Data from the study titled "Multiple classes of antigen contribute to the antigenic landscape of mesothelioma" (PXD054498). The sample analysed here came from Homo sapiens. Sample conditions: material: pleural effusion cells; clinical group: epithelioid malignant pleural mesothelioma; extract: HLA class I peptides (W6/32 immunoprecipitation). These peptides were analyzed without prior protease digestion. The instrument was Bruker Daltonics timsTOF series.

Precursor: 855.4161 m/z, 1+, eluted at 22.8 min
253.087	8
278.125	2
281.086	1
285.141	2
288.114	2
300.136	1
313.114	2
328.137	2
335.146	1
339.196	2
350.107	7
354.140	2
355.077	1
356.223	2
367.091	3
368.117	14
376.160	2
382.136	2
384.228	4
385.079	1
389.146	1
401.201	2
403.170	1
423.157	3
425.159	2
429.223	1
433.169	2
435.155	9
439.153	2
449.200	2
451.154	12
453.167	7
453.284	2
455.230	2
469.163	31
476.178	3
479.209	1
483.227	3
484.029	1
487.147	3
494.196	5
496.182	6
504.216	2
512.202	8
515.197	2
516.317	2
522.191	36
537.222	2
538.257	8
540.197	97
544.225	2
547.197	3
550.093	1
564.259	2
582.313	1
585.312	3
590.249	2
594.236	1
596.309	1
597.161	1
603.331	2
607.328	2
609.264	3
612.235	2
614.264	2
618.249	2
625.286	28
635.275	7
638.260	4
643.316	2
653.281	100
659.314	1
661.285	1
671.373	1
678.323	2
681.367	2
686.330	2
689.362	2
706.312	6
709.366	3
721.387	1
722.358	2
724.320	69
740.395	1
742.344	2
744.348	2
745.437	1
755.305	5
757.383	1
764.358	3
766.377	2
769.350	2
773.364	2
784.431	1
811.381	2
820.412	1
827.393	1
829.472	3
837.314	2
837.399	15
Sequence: DHDTAIAL
Confidence: near certain, 99%
Modifications: none
Chemical formula: C36H58N10O14
Explained intensity: 70%
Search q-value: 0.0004
From protein: Plexin-C1 (PLXNC1, O60486)
Protein positions: 200-207
Neutral mass: 854.409 Da
Residues the ladder does not order: none
Explained peaks: b6+ (653.281); b5+ (540.197); b7+ (724.320); b5-H2O+ (522.191); b4+ (469.163); a6+ (625.286); precursor-H2O+ (837.399); b3+ (368.117); b4-H2O+ (451.154); a5+ (512.202); b2+ (253.087); b6-H2O+ (635.275); b7-H2O+ (706.312); y6-H2O+ (585.312); DTA internal (288.114); HDT internal (354.140); DTAI internal (401.201); y6+ (603.331); y7+ (740.395)